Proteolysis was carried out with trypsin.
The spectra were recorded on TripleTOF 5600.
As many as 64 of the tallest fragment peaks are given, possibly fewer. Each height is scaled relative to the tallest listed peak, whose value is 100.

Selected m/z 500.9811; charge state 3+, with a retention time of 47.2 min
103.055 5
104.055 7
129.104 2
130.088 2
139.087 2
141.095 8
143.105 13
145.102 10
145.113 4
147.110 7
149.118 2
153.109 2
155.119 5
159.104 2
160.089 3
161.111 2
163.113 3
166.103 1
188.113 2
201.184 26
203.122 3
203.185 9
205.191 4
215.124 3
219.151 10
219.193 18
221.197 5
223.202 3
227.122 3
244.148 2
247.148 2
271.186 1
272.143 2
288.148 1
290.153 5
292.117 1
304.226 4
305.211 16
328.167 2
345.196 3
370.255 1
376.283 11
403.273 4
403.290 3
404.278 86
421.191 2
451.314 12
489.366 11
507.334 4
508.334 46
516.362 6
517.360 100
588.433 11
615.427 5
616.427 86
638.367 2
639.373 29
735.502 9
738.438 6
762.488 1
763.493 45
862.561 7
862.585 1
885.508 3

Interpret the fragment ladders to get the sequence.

Precursor: m/z 500.9811; charge: 3+; neutral mass: 1499.921 Da.

y ladder from the C-terminus, baseline water + proton = 19.018:
y1 451.314: +432.296 = K(+304.21)
y2 508.334: +57.020 = G
y3 639.373: +131.039 = M
y4 738.438: +99.065 = V
y5 885.508: +147.070 = F
Last y -> MH+ (whole peptide): 615.42 = an open gap

For the b series, read from the N-terminus and start from a proton (1.007):
b1 404.278: +403.271 = V with the terminal +304.21
b2 517.360: +113.082 = L/I
b3 616.427: +99.067 = V
b4 763.493: +147.066 = F
b5 862.561: +99.068 = V
Difference between MH+ less water and the last b ion: 620.36 = an open gap

(itraq8)-VLVFVMGK(itraq8) is the matched peptide, and its calculated mass is 1499.936 Da. These steps cannot tell L from I.

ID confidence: almost certain
Peak annotations:
ion	m/z
tag ion	305.211
a_1	376.283
b_1	404.278
y_1	451.314
a_2	489.366
y_2	508.334
b_2	517.360
a_3	588.433
b_3	616.427
y_3	639.373
a_4	735.502
y_4	738.438
b_4	763.493
b_5	862.561
y_5	885.508